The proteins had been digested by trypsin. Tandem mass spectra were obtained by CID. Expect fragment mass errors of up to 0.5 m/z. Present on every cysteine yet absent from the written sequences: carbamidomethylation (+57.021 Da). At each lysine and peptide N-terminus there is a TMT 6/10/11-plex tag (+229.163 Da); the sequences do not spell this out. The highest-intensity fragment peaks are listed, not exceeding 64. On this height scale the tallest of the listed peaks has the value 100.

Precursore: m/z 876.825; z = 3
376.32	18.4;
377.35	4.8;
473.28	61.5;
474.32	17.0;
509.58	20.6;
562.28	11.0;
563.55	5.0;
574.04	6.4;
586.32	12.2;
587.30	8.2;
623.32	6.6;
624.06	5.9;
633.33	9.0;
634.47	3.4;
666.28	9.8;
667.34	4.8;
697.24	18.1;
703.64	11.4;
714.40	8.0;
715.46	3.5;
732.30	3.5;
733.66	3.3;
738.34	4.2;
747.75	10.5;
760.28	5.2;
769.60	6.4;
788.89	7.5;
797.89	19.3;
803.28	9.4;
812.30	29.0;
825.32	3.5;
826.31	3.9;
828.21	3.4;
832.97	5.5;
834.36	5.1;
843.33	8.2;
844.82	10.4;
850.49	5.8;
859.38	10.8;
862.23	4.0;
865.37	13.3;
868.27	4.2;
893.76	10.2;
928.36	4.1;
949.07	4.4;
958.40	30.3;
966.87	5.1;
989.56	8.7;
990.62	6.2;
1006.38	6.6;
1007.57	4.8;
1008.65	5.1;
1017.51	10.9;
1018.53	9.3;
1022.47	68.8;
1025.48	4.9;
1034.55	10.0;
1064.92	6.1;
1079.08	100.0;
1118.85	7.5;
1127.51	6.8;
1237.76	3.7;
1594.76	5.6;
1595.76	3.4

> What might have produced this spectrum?
- KLEEGMVFTEYEQIPK (99%)

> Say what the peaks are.
376.32: y1
377.35: y1 isotope
473.28: y2
474.32: y2 isotope
574.04: b6²⁺
586.32: y3
623.32: b7²⁺
697.24: b8²⁺ or y4-NH3
714.40: y4
715.46: y4 isotope
738.34: b9-H2O²⁺
747.75: b9²⁺
803.28: b10-H2O²⁺ or b10-NH3²⁺
812.30: b10²⁺ or b3-NH3
843.33: y5
893.76: b11²⁺
949.07: b12-H2O²⁺
958.40: b4 or b12²⁺
989.56: y6-NH3
990.62: y6-NH3 isotope
1006.38: y6
1007.57: y6 isotope
1022.47: b13²⁺

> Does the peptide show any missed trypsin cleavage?
1 in total, after K1.

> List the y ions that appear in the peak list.
y1, y2, y3, y4, y5 and y6.

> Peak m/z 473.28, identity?
m/z 473.28 represents y2, namely the last 2 residues (PK), charge 1+.

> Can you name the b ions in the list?
b6, b7, b9, b11 and b13.